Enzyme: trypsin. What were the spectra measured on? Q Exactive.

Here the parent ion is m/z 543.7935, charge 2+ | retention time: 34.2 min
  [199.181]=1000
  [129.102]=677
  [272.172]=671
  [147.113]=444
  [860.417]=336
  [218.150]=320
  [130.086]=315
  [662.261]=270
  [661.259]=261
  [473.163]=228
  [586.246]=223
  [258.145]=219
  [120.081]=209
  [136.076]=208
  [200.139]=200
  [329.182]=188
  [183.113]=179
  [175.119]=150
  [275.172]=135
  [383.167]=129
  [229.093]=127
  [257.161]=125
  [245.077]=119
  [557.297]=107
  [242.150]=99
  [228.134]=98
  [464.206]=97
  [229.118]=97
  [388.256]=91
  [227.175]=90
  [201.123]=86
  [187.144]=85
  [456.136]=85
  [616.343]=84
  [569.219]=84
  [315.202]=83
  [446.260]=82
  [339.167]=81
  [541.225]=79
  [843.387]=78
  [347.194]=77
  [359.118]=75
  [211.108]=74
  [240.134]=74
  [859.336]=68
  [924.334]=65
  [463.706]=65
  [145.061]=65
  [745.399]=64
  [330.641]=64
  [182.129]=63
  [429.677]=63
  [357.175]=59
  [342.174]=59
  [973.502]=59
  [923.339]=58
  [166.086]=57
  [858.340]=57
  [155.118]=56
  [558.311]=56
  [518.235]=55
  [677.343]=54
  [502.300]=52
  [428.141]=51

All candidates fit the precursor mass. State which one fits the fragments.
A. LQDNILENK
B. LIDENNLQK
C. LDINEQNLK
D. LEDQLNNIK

B fits best. Count the b and y ions that match: 4 for A, 8 for B, 4 for C and 2 for D.

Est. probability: 0.99
Peaks accounted for: 129.102 [y1-H2O], 130.086 [y1-NH3], 147.113 [y1], 199.181 [a2], 227.175 [b2], 257.161 [y2-H2O], 258.145 [y2-NH3], 275.172 [y2], 359.118 [int. DEN], 388.256 [y3], 473.163 [int. DENN], 502.300 [y4], 616.343 [y5], 843.387 [y7-NH3], 860.417 [y7], 973.502 [y8]